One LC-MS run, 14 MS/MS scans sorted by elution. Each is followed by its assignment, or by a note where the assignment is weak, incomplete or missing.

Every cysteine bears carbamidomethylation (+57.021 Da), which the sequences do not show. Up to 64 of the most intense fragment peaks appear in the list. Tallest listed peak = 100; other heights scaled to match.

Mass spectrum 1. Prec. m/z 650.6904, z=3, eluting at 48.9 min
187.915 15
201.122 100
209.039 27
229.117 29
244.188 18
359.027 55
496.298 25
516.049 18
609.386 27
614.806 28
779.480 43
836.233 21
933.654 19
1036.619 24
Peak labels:
  201.122 a(2)
  229.117 b(2)
  496.298 y(4)
  609.386 y(5)
  614.806 b(13)++
  779.480 y(7)
  1036.619 y(10)
Best hit: DIVGHPSHATGVGLLLHAR
Match confidence: high
Modifications: none; Mass error: -5.2 ppm; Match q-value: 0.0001; Neutral mass: 1949.049 Da; Order not fixed by the main ion series: D1-I2, V3-A9, T10-V12, L16-R19

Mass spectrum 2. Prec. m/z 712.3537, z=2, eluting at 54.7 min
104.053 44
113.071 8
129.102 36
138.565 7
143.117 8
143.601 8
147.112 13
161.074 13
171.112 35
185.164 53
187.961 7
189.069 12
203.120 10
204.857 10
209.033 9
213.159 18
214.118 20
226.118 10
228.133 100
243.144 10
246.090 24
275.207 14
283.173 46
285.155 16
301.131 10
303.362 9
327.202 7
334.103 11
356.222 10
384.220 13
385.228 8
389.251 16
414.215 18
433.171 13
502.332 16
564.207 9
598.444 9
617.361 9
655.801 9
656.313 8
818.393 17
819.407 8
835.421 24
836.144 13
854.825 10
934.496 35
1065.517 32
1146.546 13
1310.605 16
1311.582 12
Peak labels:
  104.053 Imm-M
  129.102 y(1)-H2O
  143.117 a(2)
  147.112 y(1)
  171.112 b(2)
  228.133 b(3)
  275.207 y(2)
  389.251 y(3)
  502.332 y(4)
  617.361 y(5)
  1310.605 y(11)
Best hit: LGGM[Oxidation]M[Oxidation]VWDLNKK
Match confidence: high
Modifications: oxidation on M4 and oxidation on M5; Mass error: -5.0 ppm; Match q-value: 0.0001; Neutral mass: 1422.693 Da; Order not fixed by the main ion series: M4-W7

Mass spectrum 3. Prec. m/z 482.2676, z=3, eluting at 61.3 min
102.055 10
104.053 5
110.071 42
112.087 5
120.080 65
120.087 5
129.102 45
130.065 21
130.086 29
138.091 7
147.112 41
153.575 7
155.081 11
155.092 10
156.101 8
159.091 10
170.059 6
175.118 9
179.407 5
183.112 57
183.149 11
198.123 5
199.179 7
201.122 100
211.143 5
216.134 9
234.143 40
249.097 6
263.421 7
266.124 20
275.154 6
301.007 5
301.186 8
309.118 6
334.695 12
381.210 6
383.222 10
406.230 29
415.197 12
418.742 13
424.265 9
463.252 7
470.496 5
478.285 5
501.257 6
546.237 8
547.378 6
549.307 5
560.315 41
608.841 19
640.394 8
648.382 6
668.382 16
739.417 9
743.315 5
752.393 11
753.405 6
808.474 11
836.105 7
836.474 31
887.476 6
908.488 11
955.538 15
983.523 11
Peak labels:
  102.055 a(1)
  112.087 Imm-R-NH3
  120.080 Imm-F
  129.102 y(1)-H2O
  130.086 y(1)-NH3
  147.112 y(1)
  201.122 a(2)
  216.134 y(2)-H2O
  234.143 y(2)
  275.154 y(5)++
  381.210 y(3)
  406.230 y(11)+++
  424.265 internal PGLR
  560.315 y(10)++
  608.841 y(11)++
  668.382 internal PGLRPF
Best hit: EVPGLRPFPAFSK
Match confidence: very high
Modifications: none; Mass error: -4.5 ppm; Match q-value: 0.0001; Neutral mass: 1443.781 Da; Order not fixed by the main ion series: E1-V2, G4-F8, P9-A10

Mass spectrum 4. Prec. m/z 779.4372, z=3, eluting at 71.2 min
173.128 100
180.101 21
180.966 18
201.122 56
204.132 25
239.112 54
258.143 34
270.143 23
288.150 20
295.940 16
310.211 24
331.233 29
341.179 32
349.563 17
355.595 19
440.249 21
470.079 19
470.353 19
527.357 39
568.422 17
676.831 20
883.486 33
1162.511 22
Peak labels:
  173.128 a(2)
  201.122 b(2)
  258.143 internal SAV
  270.143 b(3)-H2O
  310.211 internal LPV
  331.233 y(3)
  341.179 b(4)-H2O
  440.249 b(5)-H2O
  527.357 y(5)
  883.486 y(17)++
Best hit: SLSAVLLSHAHIDHSGALPVLAK
Match confidence: low
Neutral mass: 2335.290 Da

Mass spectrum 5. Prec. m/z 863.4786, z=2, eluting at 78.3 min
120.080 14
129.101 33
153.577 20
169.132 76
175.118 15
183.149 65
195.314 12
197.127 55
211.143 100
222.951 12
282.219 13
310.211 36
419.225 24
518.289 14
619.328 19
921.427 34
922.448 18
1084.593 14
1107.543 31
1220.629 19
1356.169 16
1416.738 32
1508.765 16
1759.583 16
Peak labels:
  129.101 y(1)-H2O
  169.132 internal PV-CO
  183.149 a(2)
  197.127 internal PV
  211.143 b(2)
  282.219 a(3)
  310.211 b(3)
  419.225 y(5)
  518.289 y(6)
  1107.543 y(12)
  1220.629 y(13)
  1416.738 y(15)
Best hit: LPVPVISVGNMTVGGTGK
Match confidence: high
Modifications: none; Mass error: -4.0 ppm; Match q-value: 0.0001; Neutral mass: 1724.943 Da; Order not fixed by the main ion series: L1-P2, P4-V5, S7-T12, G14-K18

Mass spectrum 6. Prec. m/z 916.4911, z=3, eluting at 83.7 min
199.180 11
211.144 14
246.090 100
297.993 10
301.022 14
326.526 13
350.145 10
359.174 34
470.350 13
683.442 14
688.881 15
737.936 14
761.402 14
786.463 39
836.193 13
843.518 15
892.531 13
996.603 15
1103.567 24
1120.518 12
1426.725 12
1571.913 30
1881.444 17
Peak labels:
  211.144 internal LP
  246.090 b(2)
  350.145 internal PHD
  359.174 b(3)
  683.442 y(7)
  737.936 y(14)++
  786.463 y(15)++
  892.531 y(17)++
  996.603 y(10)
  1571.913 y(15)
Best hit: MNLLDM[Oxidation]ETVLPHDLINAKPVVAAVK
Match confidence: high
Modifications: oxidation on M6; Mass error: -9.0 ppm; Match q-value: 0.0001; Neutral mass: 2746.451 Da; Order not fixed by the main ion series: M1-N2, L4-T8, V9-L10, H12-I15, N16-K18, P19-K25

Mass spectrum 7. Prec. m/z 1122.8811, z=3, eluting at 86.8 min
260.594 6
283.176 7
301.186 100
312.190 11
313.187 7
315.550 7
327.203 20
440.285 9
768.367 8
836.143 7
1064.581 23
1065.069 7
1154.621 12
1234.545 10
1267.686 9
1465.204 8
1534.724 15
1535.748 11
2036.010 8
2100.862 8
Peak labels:
  283.176 y(3)-H2O
  301.186 y(3)
  312.190 b(3)
  327.203 internal PTK
  440.285 b(4)
  1154.621 b(11)
  1267.686 b(12)
  1534.724 y(13)
Best hit: LPTKPNPSGVYIMFEGTPYAHLM[Oxidation]VYQDPGK
Match confidence: low
Neutral mass: 3365.621 Da

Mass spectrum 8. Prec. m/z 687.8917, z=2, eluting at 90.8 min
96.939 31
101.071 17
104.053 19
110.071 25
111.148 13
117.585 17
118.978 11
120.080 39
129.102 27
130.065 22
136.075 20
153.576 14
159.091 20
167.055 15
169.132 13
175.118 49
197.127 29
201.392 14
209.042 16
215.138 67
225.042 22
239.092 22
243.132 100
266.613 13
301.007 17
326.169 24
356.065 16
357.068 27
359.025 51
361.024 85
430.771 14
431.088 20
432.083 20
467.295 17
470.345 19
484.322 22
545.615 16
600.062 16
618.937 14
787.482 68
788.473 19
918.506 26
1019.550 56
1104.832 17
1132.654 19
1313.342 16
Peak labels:
  104.053 Imm-M
  120.080 Imm-F
  175.118 y(1)
  215.138 a(2)
  243.132 b(2)
  467.295 y(4)-NH3
  484.322 y(4)
  787.482 y(7)
  918.506 y(8)
  1019.550 y(9)
  1132.654 y(10)
Best hit: IEITMVGFPVIR
Match confidence: high
Modifications: none; Mass error: -3.8 ppm; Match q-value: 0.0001; Neutral mass: 1373.769 Da; Order not fixed by the main ion series: I1-E2, V6-F8, P9-I11

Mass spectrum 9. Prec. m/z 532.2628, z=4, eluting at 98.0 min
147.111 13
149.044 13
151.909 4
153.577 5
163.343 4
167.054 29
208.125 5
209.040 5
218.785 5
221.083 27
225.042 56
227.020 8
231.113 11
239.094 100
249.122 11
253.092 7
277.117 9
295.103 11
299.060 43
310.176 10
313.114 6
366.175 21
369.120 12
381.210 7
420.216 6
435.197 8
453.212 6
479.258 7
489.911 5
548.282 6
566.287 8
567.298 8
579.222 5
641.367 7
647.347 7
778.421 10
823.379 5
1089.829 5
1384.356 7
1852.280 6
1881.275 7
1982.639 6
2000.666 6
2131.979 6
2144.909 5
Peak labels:
  147.111 y(1)
  310.176 y(2)
  366.175 b(3)
  381.210 y(3)
  479.258 b(4)
  548.282 b(5)-H2O
  566.287 b(5)
  641.367 y(5)
  647.347 b(6)-H2O
  778.421 y(6)
Best hit: LDHLSVEFEFMHFLAYK
Match confidence: very high
Modifications: none; Mass error: -5.7 ppm; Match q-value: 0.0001; Neutral mass: 2125.022 Da; Order not fixed by the main ion series: L1-H3, V6-M11, F13-L14

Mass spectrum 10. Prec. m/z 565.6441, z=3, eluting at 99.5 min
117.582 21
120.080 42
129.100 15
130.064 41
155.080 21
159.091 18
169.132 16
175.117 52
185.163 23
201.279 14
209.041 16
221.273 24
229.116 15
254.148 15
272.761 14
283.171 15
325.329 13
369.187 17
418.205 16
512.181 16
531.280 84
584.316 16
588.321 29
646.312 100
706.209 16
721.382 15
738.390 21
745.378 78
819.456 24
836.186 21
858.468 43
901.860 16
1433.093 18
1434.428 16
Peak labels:
  155.080 internal GP
  159.091 Imm-W
  175.117 y(1)
  229.116 internal DL
  254.148 internal PGV
  418.205 y(3)
  531.280 y(4)
  584.316 b(6)
  646.312 y(5)
  738.390 b(8)
  745.378 y(6)
  819.456 b(9)-H2O
  858.468 y(7)
Best hit: WGLGLGPGVLVDLQDR
Match confidence: very high
Modifications: none; Mass error: -2.8 ppm; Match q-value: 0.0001; Neutral mass: 1693.910 Da; Order not fixed by the main ion series: W1-G6, P7-G8, Q14-D15

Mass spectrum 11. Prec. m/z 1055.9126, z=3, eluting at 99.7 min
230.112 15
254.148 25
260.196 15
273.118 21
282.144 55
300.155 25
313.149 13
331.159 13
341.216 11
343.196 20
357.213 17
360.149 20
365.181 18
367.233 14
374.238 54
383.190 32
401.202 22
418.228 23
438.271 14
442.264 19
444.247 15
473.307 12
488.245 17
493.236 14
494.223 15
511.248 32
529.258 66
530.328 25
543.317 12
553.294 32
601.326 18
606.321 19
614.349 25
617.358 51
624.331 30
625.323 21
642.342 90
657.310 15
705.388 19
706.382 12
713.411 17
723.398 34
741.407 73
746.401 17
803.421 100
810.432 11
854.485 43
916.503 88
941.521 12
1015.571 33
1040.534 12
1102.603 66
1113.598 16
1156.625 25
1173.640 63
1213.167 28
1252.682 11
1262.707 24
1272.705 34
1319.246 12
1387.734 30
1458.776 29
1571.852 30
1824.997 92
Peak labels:
  230.112 internal TQ
  254.148 internal PGV
  260.196 y(2)
  273.118 internal SGQ
  282.144 b(3)-H2O
  300.155 b(3)
  313.149 internal TTQ-H2O
  331.159 internal TTQ
  341.216 internal QLV
  343.196 internal TQL
  357.213 y(3)-NH3
  360.149 internal SGQS
  367.233 internal PGVL
  374.238 y(3)
  383.190 b(4)-H2O
  401.202 b(4)
  438.271 internal PGVLA
  442.264 internal TQLV
  473.307 y(4)
  511.248 b(5)-H2O
  529.258 b(5)
  530.328 y(5)
  553.294 internal PGVLAD
  614.349 a(6)
  617.358 y(6)
  624.331 b(6)-H2O
  625.323 b(6)-NH3
  642.342 b(6)
  713.411 a(7)
  723.398 b(7)-H2O
  741.407 b(7)
  746.401 y(7)
  803.421 y(8)
  854.485 b(8)
  916.503 y(9)
  941.521 b(9)
  1015.571 y(10)
  1102.603 y(11)
  1156.625 y(24)++
  1173.640 y(12)
  1213.167 y(25)++
  1262.707 y(26)++
  1272.705 y(13)
  1319.246 y(27)++
  1387.734 y(14)
  1458.776 y(15)
  1571.852 y(16)
  1824.997 y(19)
Best hit: PTTTQLVISGQSKPGVLADVASVLGESGVNIK
Match confidence: very high
Modifications: none; Mass error: -4.2 ppm; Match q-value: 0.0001; Neutral mass: 3164.716 Da; Order not fixed by the main ion series: P1-T3, G10-K13, P14-V16, I31-K32

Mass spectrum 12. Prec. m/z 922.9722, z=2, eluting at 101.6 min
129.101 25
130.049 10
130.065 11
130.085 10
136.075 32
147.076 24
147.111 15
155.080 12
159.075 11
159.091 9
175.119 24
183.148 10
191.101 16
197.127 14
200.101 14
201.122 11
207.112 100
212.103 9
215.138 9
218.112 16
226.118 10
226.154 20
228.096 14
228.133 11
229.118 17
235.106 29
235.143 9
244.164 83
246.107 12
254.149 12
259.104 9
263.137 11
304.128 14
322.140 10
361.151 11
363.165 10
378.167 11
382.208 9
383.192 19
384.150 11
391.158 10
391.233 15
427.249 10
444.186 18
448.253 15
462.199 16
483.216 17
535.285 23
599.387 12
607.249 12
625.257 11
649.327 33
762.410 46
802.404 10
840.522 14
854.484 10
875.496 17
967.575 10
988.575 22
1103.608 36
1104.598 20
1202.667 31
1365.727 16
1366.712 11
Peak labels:
  129.101 y(1)-H2O
  130.085 y(1)-NH3
  136.075 Imm-Y
  147.111 y(1)
  159.075 internal GT
  201.122 internal DL-CO
  207.112 a(2)
  226.154 y(2)-H2O
  228.096 internal SGT-H2O
  228.133 internal LN
  229.118 internal DL
  235.106 b(2)
  235.143 internal YV-CO
  244.164 y(2)
  246.107 internal SGT
  259.104 internal NSG
  263.137 internal YV
  304.128 b(3)-H2O
  322.140 b(3)
  361.151 b(4)-H2O
  378.167 internal YVD
  391.233 y(3)
  448.253 y(4)
  462.199 b(5)-H2O
  535.285 y(5)
  625.257 b(6)-H2O
  649.327 y(6)
  762.410 y(7)
  875.496 y(8)
  988.575 y(9)
  1103.608 y(10)
  1202.667 y(11)
  1365.727 y(12)
Best hit: SFSGTYVDLILNSGFPK
Match confidence: very high
Modifications: none; Mass error: -3.1 ppm; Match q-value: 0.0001; Neutral mass: 1843.930 Da; Order not fixed by the main ion series: S1-F2, G4-T5

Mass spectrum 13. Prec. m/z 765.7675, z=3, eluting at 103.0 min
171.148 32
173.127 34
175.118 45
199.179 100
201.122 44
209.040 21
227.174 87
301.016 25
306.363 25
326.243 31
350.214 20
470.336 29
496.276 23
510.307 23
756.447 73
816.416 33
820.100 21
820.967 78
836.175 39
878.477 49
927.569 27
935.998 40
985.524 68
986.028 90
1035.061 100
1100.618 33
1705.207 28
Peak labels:
  173.127 internal SI-CO
  175.118 y(1)
  199.179 a(2)
  201.122 internal SI
  227.174 b(2)
  326.243 b(3)
  350.214 y(6)-H2O++
  756.447 y(13)++
  820.967 y(14)++
  878.477 y(15)++
  935.998 y(16)++
  985.524 y(17)++
  986.028 y(17)++ 13C
  1035.061 y(18)++
Best hit: ILVVDDEPSIRDLLQTVLTR
Match confidence: high
Modifications: none; Mass error: -1.7 ppm; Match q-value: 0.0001; Neutral mass: 2294.281 Da; Order not fixed by the main ion series: P8-T19

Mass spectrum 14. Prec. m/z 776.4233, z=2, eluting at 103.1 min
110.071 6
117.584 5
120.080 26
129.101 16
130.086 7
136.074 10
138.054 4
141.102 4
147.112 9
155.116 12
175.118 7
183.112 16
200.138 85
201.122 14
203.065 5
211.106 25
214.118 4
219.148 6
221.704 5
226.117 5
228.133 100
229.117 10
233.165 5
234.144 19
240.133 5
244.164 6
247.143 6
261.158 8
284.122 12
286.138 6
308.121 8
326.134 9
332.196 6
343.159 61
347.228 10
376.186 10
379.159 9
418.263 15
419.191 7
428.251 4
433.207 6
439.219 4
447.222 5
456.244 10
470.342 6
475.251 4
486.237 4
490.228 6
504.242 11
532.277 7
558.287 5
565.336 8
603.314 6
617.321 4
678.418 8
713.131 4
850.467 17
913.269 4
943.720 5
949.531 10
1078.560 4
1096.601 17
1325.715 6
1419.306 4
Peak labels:
  120.080 Imm-F
  129.101 y(1)-H2O
  130.086 y(1)-NH3
  147.112 y(1)
  183.112 internal LS-H2O
  200.138 a(2)
  201.122 internal LS
  211.106 b(2)-NH3
  219.148 internal FV-CO
  228.133 b(2)
  229.117 internal LD
  233.165 internal IF-CO
  234.144 y(2)
  247.143 internal FV
  261.158 internal IF
  286.138 internal GDI
  326.134 b(3)-NH3
  332.196 internal IFA
  343.159 b(3)
  347.228 y(3)
  376.186 internal DIF
  418.263 y(4)
  419.191 internal FVGD
  428.251 a(4)
  433.207 internal GDIF
  439.219 b(4)-NH3
  447.222 internal DIFA
  456.244 b(4)
  475.251 internal DIFV
  565.336 y(5)
  603.314 b(5)
  678.418 y(6)
  850.467 y(8)
  949.531 y(9)
  1096.601 y(10)
Best hit: NLDIFVGDIFALSK
Match confidence: very high
Modifications: none; Mass error: -1.5 ppm; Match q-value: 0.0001; Neutral mass: 1550.832 Da; Order not fixed by the main ion series: N1-L2, G7-D8

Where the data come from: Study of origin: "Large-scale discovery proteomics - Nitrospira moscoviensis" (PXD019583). The biological material was derived from Nitrospira moscoviensis. For digestion, trypsin was used. Which instrument? Q Exactive.